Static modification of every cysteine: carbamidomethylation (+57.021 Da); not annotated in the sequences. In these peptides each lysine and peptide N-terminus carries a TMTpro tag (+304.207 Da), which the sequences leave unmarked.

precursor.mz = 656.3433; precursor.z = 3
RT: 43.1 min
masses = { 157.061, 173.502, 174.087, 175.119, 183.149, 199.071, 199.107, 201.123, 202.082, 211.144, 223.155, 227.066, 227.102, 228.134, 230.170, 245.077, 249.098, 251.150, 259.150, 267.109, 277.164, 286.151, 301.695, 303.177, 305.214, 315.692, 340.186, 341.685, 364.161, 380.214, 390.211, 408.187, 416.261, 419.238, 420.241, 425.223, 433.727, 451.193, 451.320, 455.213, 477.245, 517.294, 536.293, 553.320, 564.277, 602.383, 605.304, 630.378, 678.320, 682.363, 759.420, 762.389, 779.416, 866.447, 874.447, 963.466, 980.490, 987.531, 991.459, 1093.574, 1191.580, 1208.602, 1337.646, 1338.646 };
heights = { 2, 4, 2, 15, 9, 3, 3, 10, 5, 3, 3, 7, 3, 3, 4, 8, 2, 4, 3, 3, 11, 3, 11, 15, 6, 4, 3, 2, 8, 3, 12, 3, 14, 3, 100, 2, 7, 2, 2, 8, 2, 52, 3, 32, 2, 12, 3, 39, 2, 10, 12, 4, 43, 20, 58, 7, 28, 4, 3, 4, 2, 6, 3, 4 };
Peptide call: DPIEDINSPEHIQR (0.99)
Calculated monoisotopic mass: 1966.0081 Da
Error: +0.0 ppm
Intensity explained: 91%
Bond coverage: 13 of 13
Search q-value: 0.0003
Protein match: Gamma-aminobutyric acid type B receptor subunit 2 (Gabbr2, O88871)
Taxon: Rattus norvegicus
Measured neutral mass: 1966.008 Da
Residues whose order the peaks leave open: none
Peaks accounted for: internal NS-CO at 174.087 | y1 at 175.119 | internal PI-CO at 183.149 | internal PE-CO at 199.107 | internal NS at 202.082 | internal PI at 211.144 | internal HI-CO at 223.155 | internal ED-H2O at 227.066 | internal PE at 227.102 | internal IN at 228.134 | internal ED at 245.077 | internal EH-H2O at 249.098 | internal HI at 251.150 | internal EH at 267.109 | y4 2+ at 277.164 | y2-NH3 at 286.151 | y2 at 303.177 | tag ion at 305.214 | internal PIE at 340.186 | y5 2+ at 341.685 | internal PEH at 364.161 | y6 2+ at 390.211 | y3 at 416.261 | b1 at 420.241 | y7 2+ at 433.727 | internal SPEH at 451.193 | internal PIED at 455.213 | internal PEHI at 477.245 | b2 at 517.294 | y4-NH3 at 536.293 | y4 at 553.320 | a3 at 602.383 | internal PEHIQ at 605.304 | b3 at 630.378 | y5 at 682.363 | b4 at 759.420 | y6-NH3 at 762.389 | y6 at 779.416 | y7 at 866.447 | b5 at 874.447 | y8-NH3 at 963.466 | y8 at 980.490 | b6 at 987.531 | y9 at 1093.574 | y10-NH3 at 1191.580 | y10 at 1208.602 | y11 at 1337.646 | y11 13C at 1338.646

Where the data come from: Taxon: Rattus norvegicus. Recorded for this sample: material: whole brain. Peptides were produced with trypsin as the protease. Fragmentation: HCD; instrument: Orbitrap Fusion.